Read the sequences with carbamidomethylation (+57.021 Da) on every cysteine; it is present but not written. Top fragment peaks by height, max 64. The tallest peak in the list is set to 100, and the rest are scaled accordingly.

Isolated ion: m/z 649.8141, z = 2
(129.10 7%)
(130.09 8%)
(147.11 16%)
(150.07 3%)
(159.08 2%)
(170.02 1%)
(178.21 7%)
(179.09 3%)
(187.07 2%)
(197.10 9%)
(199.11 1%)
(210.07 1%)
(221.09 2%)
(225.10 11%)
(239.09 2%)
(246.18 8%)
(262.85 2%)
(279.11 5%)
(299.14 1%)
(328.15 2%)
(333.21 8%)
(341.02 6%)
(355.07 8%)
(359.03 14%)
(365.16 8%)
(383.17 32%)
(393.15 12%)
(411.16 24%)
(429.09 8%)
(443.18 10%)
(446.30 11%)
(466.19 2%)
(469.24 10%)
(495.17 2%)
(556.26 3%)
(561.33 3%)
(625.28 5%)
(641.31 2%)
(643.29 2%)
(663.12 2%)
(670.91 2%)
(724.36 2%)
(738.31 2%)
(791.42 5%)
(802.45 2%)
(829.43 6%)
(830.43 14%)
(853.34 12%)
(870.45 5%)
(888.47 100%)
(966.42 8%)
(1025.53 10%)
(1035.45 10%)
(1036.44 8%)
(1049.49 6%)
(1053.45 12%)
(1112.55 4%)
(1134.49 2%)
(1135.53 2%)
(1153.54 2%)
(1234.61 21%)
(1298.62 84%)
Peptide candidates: {"GESHPTEDLSVK": "80%", "GESHPTEDISVK": "15%"}
I/L variants: identical fragment masses.
Precursor neutral mass: 1297.614 Da
Matched peaks, taking the likeliest candidate: 147.11 = y1, 246.18 = y2, 333.21 = y3, 446.30 = y4, 561.33 = y5, 791.42 = y7, 888.47 = y8, 1025.53 = y9, 1112.55 = y10, 187.07 = b2, 411.16 = b4, 738.31 = b7, 853.34 = b8, 966.42 = b9, 1053.45 = b10, 129.10 = y1-H2O, 130.09 = y1-NH3, 870.45 = y8-H2O, 393.15 = b4-H2O, 1035.45 = b10-H2O, 159.08 = a2, 383.17 = a4, 1298.62 = parent, 197.10 = int. SH-CO, 199.11 = int. PT, 225.10 = int. SH, 328.15 = int. PTE, 443.18 = int. PTED, 556.26 = int. PTEDL

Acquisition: The study covers Spodoptera frugiperda and Trichoplusia ni. Sample conditions: strain: High Five; material: cells; extract: tryptic peptides, high pH reversed-phase prefractionated; method: MaxQuant Andromeda peak list, HCD FTMS. enzyme=trypsin. Multiply charged fragments may be listed at their singly charged m/z, since the data were charge-deconvoluted.